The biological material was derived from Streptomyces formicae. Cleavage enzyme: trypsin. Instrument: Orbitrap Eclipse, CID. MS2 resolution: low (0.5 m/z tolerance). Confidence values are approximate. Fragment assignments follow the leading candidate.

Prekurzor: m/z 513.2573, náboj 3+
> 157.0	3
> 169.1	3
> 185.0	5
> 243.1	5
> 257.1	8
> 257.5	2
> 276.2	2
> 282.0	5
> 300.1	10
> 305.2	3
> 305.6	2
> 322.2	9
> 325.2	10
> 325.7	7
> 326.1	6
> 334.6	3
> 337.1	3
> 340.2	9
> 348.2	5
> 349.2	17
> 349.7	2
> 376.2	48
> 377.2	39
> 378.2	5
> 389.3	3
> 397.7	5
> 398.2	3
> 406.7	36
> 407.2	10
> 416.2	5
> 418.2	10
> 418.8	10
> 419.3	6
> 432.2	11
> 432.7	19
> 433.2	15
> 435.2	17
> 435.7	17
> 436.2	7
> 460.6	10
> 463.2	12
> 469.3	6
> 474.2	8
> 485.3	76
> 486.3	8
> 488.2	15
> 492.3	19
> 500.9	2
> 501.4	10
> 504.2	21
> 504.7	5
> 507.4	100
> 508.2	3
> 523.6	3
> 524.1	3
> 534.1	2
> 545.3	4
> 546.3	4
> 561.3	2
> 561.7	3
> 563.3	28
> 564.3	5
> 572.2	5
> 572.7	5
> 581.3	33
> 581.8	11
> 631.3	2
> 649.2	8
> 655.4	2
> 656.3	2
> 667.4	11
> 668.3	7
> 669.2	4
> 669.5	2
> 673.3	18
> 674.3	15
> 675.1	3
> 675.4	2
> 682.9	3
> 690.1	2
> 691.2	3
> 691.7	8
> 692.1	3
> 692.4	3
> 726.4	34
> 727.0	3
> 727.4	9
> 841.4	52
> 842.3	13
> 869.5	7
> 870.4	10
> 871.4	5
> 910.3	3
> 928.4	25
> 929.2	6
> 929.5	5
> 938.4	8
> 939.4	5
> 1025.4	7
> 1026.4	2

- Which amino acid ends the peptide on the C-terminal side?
  It is arginine (R).

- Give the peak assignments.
  y2 276.2, y3 377.2, y4 492.3, y5 563.3, y6 726.4, y7 841.4, y8 928.4, y9 1025.4, b1 376.2, b4^2 349.2, b5^2 406.7, b6^2 488.2, b8^2 581.3, y4-18 474.2, y9-18^2 504.2, b10-18^2 673.3, a1 348.2, a2 485.3, precursor-18^3 507.4, y3 iso1 378.2, y5 iso1 564.3, y7 iso1 842.3, y9 iso1 1026.4

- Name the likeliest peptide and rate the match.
  (+304.21)-AHPSDYADTTR - 0.99

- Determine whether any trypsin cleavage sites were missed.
  No site was missed.

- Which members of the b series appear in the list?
  b1, b4, b5, b6 and b8.

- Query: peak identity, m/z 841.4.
  mz=841.4; ion=y7; description=the last 7 residues (DYADTTR), charge 1+

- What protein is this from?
  Alpha-1,2-mannosidase (KY5_6162c, A0A291QH95), residues 387 to 397.